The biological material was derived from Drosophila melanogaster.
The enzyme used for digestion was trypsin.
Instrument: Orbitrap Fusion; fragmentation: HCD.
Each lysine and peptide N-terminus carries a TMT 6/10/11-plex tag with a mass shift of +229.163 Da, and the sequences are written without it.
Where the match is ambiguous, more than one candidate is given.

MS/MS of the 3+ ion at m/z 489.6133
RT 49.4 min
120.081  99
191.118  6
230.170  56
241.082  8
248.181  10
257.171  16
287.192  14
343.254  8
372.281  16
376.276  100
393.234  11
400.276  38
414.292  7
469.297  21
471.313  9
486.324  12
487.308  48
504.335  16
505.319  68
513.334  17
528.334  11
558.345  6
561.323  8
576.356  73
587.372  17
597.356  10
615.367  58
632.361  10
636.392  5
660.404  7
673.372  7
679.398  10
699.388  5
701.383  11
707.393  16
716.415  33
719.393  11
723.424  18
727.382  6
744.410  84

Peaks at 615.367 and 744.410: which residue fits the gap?
Gap of 129.043 observed, consistent with residue mass 129.043 for glutamate (E).

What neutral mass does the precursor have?
By the relation M = (m/z − 1.00728) × 3, M is 1465.818 Da.

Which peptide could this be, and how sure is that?
GISQEFAEK (99%)

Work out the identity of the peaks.
376.276 [y1] | 505.319 [y2] | 576.356 [y3] | 723.424 [y4] | 287.192 [b1] | 400.276 [b2] | 487.308 [b3] | 615.367 [b4] | 744.410 [b5] | 558.345 [y3-18] | 469.297 [b3-18] | 597.356 [b4-18] | 727.382 [b5-17] | 372.281 [a2] | 587.372 [a4] | 716.415 [a5] | 120.081 [immonium F] | 230.170 [tag ion]